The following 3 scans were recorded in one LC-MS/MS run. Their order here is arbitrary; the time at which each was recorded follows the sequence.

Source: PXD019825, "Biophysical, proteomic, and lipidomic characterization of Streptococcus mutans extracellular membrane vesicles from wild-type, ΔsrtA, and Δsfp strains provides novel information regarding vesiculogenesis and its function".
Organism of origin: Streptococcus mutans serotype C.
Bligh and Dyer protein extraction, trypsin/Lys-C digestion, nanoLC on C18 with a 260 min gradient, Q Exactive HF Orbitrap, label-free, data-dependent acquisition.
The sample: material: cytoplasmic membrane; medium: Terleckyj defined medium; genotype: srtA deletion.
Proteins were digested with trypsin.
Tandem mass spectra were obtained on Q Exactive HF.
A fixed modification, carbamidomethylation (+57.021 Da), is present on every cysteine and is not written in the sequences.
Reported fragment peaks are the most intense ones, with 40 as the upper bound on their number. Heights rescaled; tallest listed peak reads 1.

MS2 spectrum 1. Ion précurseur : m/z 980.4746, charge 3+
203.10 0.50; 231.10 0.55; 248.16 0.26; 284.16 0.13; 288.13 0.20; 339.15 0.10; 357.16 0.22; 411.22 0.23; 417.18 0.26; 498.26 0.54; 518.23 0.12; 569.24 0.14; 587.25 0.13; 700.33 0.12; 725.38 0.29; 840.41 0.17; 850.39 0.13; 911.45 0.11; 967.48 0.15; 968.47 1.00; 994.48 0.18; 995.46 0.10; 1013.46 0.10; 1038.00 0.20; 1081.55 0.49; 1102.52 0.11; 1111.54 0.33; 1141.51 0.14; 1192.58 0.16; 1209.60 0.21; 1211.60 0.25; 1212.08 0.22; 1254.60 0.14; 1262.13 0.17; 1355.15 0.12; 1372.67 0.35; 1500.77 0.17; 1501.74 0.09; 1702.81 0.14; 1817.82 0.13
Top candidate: TEWTSIFSGLDSDKYQIGAN[Deamidated]NISYTK
How sure: 95%
Alternatives: none in contention
Fragment ions:
  248.16 y2
  411.22 y3
  498.26 y4
  725.38 y6
  840.41 y7
  911.45 y8
  968.47 y9
  1081.55 y10
  1209.60 y11
  1372.67 y12
  1500.77 y13
  1702.81 y15
  994.48 y18++
  1038.00 y19++
  1111.54 y20++
  1211.60 y22++
  1262.13 y23++
  1355.15 y24++
  231.10 b2
  417.18 b3
  518.23 b4
  1192.58 y11-NH3
  1102.52 y20-H2O++
  587.25 b5-H2O
  700.33 b6-H2O
  203.10 a2
  288.13 int WT
RT (min): 108.1

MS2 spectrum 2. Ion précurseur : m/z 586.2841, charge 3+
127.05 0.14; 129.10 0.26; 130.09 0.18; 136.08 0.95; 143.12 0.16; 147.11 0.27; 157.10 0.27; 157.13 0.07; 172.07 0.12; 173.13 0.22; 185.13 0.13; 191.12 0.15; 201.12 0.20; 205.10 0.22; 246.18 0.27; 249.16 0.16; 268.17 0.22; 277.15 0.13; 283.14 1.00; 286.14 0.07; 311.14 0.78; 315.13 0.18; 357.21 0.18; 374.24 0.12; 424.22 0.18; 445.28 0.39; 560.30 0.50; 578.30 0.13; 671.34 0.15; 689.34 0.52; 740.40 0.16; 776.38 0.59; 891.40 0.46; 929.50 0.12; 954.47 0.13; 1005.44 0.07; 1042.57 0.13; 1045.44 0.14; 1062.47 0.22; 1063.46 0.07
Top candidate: FYIATVGNN[Deamidated]SEDAQVK
How sure: 95%
Alternatives: none in contention
Fragment ions:
  147.11 y1
  246.18 y2
  374.24 y3
  445.28 y4
  560.30 y5
  689.34 y6
  776.38 y7
  891.40 y8
  1005.44 y9
  1062.47 y10
  311.14 b2
  424.22 b3
  129.10 y1-H2O
  130.09 y1-NH3
  357.21 y3-NH3
  671.34 y6-H2O
  1045.44 y10-NH3
  578.30 b5-H2O
  283.14 a2
  157.10 int VG
  157.13 int IA-CO
  172.07 int GN
  173.13 int TV-CO
  185.13 int IA
  201.12 int TV
  249.16 int YI-CO
  277.15 int YI
  315.13 int DAQ
  136.08 Imm-Y
RT (min): 62.7

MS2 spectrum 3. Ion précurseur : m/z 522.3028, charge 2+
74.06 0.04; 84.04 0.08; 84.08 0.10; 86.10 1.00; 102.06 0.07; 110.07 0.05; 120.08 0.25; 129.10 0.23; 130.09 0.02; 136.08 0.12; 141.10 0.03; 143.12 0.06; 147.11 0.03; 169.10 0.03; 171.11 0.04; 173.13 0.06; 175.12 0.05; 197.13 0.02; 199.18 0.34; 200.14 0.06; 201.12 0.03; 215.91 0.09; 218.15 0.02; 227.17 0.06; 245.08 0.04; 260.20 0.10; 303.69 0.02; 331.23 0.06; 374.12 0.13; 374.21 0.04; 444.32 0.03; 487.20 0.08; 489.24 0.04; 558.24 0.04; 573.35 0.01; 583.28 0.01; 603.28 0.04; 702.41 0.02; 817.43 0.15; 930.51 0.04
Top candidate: LLN[Deamidated]EELAKL
How sure: 99%
Alternatives: none in contention
Fragment ions:
  260.20 y2
  331.23 y3
  444.32 y4
  573.35 y5
  702.41 y6
  817.43 y7
  930.51 y8
  227.17 b2
  199.18 a2
  200.14 int AK
  245.08 int N[Deamidated]E
  374.12 int N[Deamidated]EE
  487.20 int LN[Deamidated]EE
  84.04 Imm-E-H2O
  84.08 Imm-K-NH3
  86.10 Imm-L/I
  102.06 Imm-E
RT (min): 77.7